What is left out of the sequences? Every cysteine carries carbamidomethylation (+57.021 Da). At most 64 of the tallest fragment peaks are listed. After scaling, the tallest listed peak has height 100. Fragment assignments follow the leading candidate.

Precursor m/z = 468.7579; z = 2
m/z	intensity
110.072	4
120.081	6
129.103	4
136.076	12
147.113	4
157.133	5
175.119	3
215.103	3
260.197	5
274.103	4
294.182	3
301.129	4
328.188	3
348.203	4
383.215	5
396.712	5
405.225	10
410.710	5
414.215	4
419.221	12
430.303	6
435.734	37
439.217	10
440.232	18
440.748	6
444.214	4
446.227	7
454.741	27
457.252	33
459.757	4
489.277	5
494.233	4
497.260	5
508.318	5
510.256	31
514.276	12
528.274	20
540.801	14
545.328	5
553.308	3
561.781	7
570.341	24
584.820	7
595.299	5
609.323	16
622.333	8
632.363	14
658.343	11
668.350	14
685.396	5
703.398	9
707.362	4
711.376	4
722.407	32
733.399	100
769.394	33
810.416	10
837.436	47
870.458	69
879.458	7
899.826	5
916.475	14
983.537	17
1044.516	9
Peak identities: 837.436 y7, 722.407 y6, 510.256 y4, 609.323 y5, 136.076 immonium Y, 419.221 y7^2, 439.217 y3, 410.710 y7-17^2, 129.103 y1-18, 147.113 y1, 215.103 b2, 328.188 b3
Candidates: {"VDLVAYEK": "near certain, 99%"}
PTMs: none | Molecular formula: C43H69N9O14 | Calculated monoisotopic mass: 935.4964 Da | Precursor error: +5.2 ppm | Matched intensity: 22% | Backbone bonds with an ion: 6 of 7 | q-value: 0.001 | Measured neutral mass: 935.501 Da

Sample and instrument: Sample origin: Polytomella sp. SAG 198.80. The sample: strain: SAG 198.80; material: cells; medium: HBP medium with butyrate (1 gC/L); time: exponential growth phase. Digest: trypsin. Measured on Q Exactive HF.